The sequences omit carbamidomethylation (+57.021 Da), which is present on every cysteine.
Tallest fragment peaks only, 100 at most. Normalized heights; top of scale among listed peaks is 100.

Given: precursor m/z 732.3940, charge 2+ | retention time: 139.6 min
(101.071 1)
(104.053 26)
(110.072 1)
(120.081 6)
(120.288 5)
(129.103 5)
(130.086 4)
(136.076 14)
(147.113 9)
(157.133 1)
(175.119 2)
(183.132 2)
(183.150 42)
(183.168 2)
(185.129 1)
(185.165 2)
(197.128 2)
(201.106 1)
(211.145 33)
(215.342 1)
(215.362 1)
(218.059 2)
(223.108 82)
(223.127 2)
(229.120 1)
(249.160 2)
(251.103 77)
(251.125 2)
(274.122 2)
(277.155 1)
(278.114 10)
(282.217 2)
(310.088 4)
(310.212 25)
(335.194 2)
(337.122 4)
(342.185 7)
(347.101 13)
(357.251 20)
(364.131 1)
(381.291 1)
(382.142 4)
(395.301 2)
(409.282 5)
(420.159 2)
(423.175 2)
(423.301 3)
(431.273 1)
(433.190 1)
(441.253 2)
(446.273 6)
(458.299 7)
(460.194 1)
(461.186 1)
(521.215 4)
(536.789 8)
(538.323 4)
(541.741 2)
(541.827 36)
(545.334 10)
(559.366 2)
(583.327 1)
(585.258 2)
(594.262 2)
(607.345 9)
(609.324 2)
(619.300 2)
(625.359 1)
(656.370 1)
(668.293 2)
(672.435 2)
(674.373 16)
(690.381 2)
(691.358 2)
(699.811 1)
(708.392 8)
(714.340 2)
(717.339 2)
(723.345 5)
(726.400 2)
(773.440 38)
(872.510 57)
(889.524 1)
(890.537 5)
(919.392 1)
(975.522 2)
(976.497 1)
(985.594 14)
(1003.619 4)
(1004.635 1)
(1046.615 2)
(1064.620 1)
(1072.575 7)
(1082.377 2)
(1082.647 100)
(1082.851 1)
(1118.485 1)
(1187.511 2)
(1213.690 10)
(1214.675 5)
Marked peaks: 147.113 -> y1, 357.251 -> y3, 458.299 -> y4, 545.334 -> y5, 674.373 -> y6, 773.440 -> y7, 872.510 -> y8, 985.594 -> y9, 1082.647 -> y10, 541.827 -> y10^2, 1213.690 -> y11, 607.345 -> y11^2, 251.103 -> b2, 382.142 -> b3, 129.103 -> y1-H2O, 130.086 -> y1-NH3, 364.131 -> b3-H2O, 461.186 -> b4-H2O, 223.108 -> a2, 183.150 -> PI-CO internal, 211.145 -> PI internal, 229.120 -> VE internal, 310.212 -> PIV internal, 342.185 -> MPI internal, 409.282 -> PIVV internal, 441.253 -> MPIV internal, 538.323 -> PIVVE internal, 625.359 -> PIVVES internal, 104.053 -> imm. M, 136.076 -> imm. Y
Ranking:
#1 SYMPIVVESTPLK: 99%
Modifications: none
Formula: C67H110N14O20S
Monoisotopic mass: 1462.7742 Da
Precursor error: -0.5 ppm
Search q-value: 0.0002
Measured neutral mass: 1462.773 Da
Cleavage: one end was not made by the enzyme

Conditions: The sample: organism: Gallus gallus; fraction: high-pH fraction 7. The digestion used trypsin. Spectra from Q Exactive, fragmentation method HCD.